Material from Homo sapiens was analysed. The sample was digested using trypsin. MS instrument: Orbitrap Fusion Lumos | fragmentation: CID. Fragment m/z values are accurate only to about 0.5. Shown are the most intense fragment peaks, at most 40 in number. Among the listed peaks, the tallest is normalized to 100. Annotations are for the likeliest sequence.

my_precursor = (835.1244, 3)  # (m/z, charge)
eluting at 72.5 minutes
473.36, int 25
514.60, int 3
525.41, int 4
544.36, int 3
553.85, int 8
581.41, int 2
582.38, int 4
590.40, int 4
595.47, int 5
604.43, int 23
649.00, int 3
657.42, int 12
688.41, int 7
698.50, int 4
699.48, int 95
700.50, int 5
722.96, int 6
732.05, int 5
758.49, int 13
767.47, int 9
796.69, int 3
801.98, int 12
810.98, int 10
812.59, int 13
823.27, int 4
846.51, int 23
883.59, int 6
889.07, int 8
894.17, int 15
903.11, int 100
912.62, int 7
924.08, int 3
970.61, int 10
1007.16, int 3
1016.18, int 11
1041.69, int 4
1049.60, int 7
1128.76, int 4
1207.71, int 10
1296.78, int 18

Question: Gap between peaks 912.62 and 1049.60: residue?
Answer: The match is histidine (H): gap 136.98, residue mass 137.06.

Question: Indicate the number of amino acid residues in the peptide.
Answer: Length: 21 residues.

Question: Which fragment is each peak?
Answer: 473.36 is y2 +PK[TMT6plex] | 699.48 is y4 +PE | 812.59 is y5 +L | 883.59 is y6 +A | 970.61 is y7 +S | 1041.69 is y8 +A | 1128.76 is y9 +S | 1296.78 is y11 +PA | 649.00 is y11^2 | 796.69 is y14^2 +HGT | 924.08 is y17^2 +PSA | 544.36 is b3 +[TMT6plex]-NEA | 657.42 is b4 +L | 912.62 is b7 +PSA | 1049.60 is b8 +H | 553.85 is b9^2 +G | 1207.71 is b10 +T | 604.43 is b10^2 | 688.41 is b12^2 +PA | 732.05 is b13^2 +S | 767.47 is b14^2 +A | 810.98 is b15^2 +S | 846.51 is b16^2 +A | 903.11 is b17^2 +L | 595.47 is b10-H2O^2 | 722.96 is b13-H2O^2 | 758.49 is b14-H2O^2 | 801.98 is b15-H2O^2 | 894.17 is b17-H2O^2 | 1016.18 is b19^2 or y19^2 | 700.50 is y4+i

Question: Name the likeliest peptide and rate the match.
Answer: {"[TMT6plex]-NEALPSAHGTPASASALPEPK[TMT6plex]": 0.99}

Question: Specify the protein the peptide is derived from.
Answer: Bromodomain-containing protein 1 (BRD1, O95696), residues 101 to 121.

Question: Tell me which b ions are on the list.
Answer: b3, b4, b7, b8, b9, b10, b12, b13, b14, b15, b16 and b17.